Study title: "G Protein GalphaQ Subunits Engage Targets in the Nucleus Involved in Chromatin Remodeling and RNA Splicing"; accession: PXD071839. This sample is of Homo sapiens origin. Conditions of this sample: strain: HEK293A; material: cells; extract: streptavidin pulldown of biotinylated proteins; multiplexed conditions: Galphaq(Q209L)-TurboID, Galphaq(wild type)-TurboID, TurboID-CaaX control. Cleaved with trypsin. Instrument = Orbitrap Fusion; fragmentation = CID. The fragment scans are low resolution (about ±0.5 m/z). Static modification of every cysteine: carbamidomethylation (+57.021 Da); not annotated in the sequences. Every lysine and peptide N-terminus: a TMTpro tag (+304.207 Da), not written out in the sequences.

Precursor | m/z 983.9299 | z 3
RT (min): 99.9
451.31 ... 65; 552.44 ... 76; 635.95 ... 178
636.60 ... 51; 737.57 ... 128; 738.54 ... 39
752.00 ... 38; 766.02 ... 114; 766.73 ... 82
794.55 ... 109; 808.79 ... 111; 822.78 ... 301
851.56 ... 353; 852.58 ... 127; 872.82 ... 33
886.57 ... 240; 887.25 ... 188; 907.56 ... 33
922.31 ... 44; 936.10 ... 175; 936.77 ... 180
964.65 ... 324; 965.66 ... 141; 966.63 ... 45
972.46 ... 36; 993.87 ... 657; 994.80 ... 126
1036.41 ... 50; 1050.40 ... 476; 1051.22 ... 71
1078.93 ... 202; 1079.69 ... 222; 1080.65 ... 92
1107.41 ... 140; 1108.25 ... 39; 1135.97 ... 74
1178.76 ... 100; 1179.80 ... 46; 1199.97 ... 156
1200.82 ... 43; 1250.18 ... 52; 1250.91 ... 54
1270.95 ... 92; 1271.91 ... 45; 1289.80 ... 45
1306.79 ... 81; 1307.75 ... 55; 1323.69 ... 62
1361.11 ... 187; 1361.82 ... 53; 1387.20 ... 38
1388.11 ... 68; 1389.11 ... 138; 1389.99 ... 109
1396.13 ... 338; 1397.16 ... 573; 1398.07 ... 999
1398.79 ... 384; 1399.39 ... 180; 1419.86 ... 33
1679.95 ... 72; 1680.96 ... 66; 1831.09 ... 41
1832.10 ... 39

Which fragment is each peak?
451.31 y1
552.44 y2
794.55 y5
851.56 y6
964.65 y7
1079.69 y8
1178.76 y9
1306.79 y10
1419.86 y11
1679.95 y13
1270.95 b3
635.95 b3 2+
766.02 b5 2+
822.78 b6 2+
886.57 b7 2+
936.10 b8 2+
993.87 b9 2+
1050.40 b10 2+
1078.93 b11 2+
1135.97 b13 2+
1199.97 b14 2+
1250.18 b15 2+
1289.80 y10-NH3
737.57 b1 or y4
1107.41 b12 2+ or y15 2+
852.58 y6 M+1
965.66 y7 M+1
1080.65 y8 M+1
1179.80 y9 M+1
1271.91 b3 M+1
1307.75 y10 M+1
1680.96 y13 M+1

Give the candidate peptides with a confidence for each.
KTKPYIQVDIGGGQTK, confident, 99%

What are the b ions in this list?
b3, b5, b6, b7, b8, b9, b10, b11, b13, b14 and b15.

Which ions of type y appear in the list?
y1, y2, y5, y6, y7, y8, y9, y10, y11 and y13.

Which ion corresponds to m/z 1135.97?
The ion at m/z 1135.97 is b13 2+, corresponding to the first 13 residues (KTKPYIQVDIGGG), charge 2+.

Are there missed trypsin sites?
No cut occurred after K1, so the count is 1.